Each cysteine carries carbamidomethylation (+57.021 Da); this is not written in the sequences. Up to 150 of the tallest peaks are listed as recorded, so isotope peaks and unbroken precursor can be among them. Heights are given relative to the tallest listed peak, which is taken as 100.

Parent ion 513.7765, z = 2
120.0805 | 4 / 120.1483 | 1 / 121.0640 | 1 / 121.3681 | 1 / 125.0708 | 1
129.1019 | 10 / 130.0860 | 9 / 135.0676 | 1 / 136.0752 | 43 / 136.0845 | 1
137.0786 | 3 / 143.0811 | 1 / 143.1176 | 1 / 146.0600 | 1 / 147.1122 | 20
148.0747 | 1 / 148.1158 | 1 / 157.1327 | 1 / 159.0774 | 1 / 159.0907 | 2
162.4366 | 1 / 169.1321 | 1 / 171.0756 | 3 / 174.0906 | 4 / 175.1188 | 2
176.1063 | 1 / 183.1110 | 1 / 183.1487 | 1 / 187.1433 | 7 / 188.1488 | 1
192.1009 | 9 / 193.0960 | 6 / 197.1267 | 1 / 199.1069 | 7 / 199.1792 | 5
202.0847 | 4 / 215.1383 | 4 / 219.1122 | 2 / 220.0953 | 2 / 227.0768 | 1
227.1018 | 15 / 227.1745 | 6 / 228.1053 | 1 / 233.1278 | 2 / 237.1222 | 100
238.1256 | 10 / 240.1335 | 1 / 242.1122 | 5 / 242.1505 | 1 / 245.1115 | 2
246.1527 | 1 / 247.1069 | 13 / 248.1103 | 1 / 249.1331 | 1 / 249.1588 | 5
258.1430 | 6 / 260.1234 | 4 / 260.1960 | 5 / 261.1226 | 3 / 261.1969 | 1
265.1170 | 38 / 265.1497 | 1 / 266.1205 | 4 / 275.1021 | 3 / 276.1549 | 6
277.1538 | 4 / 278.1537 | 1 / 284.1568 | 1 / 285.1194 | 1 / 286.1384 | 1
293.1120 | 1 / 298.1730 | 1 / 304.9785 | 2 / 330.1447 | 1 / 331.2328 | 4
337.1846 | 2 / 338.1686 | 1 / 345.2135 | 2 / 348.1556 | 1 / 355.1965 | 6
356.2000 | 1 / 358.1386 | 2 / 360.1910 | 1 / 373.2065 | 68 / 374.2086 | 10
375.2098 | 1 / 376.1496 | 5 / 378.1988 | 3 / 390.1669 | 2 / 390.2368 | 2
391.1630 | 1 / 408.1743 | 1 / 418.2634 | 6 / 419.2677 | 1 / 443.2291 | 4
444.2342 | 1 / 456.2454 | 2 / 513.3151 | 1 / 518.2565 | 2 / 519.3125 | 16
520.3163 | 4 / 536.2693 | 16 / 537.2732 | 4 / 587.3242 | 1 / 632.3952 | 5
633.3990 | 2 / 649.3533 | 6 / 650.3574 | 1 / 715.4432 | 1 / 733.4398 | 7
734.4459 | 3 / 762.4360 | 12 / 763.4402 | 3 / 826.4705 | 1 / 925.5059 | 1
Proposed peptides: {"TYLLYPEK": "99%"}
Share of listed intensity explained: 74% | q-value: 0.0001 | Protein match: Ubiquitin carboxyl-terminal hydrolase 26 (Usp26, Q99MX1) | Taxon: Mus musculus
Matched peaks:
129.1019: y1-H2O
130.0860: y1-NH3
136.0752: imm. Y
137.0786: imm. Y isotope
147.1122: y1
148.1158: y1 isotope
199.1069: internal-PE-CO
199.1792: internal-LL-CO
227.1018: internal-PE
227.1745: internal-LL
228.1053: internal-PE isotope
233.1278: internal-YP-CO
237.1222: a2
238.1256: a2 isotope
247.1069: b2-H2O
248.1103: b2-H2O isotope
249.1588: internal-YL-CO
258.1430: y2-H2O
260.1234: y4-NH3 2+
261.1226: internal-YP
265.1170: b2
266.1205: b2 isotope
276.1549: y2
277.1538: internal-YL
355.1965: y3-H2O
356.2000: y3-H2O isotope
360.1910: b3-H2O
373.2065: y3
374.2086: internal-LYP
375.2098: internal-LYP isotope
378.1988: b3
390.1669: internal-YPE
390.2368: internal-YLL
518.2565: y4-H2O
536.2693: y4
537.2732: y4 isotope
649.3533: y5
650.3574: y5 isotope
762.4360: y6
763.4402: y6 isotope
925.5059: y7

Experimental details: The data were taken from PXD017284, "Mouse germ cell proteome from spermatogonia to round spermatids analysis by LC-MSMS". Organism: Mus musculus. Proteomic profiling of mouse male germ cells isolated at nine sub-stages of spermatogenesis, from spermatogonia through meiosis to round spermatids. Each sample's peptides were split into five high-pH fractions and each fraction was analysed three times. Experimental condition: material: male germ cells; fraction: fraction 2. Digestion of the proteins employed trypsin. MS2 spectra: HCD, acquired on Q Exactive HF.